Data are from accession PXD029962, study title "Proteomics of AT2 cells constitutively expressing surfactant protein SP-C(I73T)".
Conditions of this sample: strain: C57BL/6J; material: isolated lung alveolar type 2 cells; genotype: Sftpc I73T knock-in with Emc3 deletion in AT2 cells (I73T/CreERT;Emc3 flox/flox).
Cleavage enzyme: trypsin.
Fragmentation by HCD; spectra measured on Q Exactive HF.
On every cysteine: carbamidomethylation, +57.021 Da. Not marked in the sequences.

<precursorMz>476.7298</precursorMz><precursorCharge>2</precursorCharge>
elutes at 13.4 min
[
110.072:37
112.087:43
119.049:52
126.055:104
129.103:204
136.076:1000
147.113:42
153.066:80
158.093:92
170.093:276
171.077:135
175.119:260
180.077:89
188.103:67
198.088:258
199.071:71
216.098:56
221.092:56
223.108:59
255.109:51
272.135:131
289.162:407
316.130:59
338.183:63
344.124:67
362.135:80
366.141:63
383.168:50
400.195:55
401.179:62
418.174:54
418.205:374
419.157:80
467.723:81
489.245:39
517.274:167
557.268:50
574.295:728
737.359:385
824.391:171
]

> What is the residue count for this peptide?
The peptide has 8 residues.

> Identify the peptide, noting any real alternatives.
1) QSYGVENR (confident)

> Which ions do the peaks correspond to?
175.12	y1
289.16	y2
418.21	y3
517.27	y4
574.30	y5
737.36	y6
824.39	y7
216.10	b2
158.09	y1-NH3
272.14	y2-NH3
400.20	y3-H2O
401.18	y3-NH3
557.27	y5-NH3
198.09	b2-H2O
199.07	b2-NH3
362.14	b3-NH3
418.17	b4-H2O
419.16	b4-NH3
188.10	a2
467.72	prec-H2O^2
221.09	int YG
112.09	R-NH3 immonium
136.08	Y immonium